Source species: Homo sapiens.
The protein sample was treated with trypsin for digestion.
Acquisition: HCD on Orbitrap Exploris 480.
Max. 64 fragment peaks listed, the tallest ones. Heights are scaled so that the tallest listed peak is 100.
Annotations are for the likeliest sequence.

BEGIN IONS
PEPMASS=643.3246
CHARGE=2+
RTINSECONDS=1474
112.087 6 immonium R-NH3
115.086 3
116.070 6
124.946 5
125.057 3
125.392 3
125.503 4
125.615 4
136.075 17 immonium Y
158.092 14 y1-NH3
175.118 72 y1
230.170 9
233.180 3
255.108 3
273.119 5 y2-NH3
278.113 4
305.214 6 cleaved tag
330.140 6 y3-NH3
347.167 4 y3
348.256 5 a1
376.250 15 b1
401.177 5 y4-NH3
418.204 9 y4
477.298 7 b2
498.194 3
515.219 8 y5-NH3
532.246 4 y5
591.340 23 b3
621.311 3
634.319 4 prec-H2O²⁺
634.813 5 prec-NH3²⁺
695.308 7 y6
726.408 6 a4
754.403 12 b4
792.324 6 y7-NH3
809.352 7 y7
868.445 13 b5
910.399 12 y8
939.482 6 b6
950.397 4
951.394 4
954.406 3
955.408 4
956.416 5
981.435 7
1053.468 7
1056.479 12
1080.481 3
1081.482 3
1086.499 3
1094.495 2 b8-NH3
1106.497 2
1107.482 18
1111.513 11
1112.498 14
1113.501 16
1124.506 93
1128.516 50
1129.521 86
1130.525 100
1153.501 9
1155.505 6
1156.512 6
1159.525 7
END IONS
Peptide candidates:
#1 (tmtpro)-ATNYNAGDR	near certain, 99%
Modified residues: a TMTpro tag on the N-terminus
Calculated monoisotopic mass: 1284.6383 Da
Error: -2.9 ppm
Share of listed intensity explained: 35%
Bond coverage: 7 of 8
Protein match: Lysozyme C (LYZ, P61626)
Neutral mass: 1284.635 Da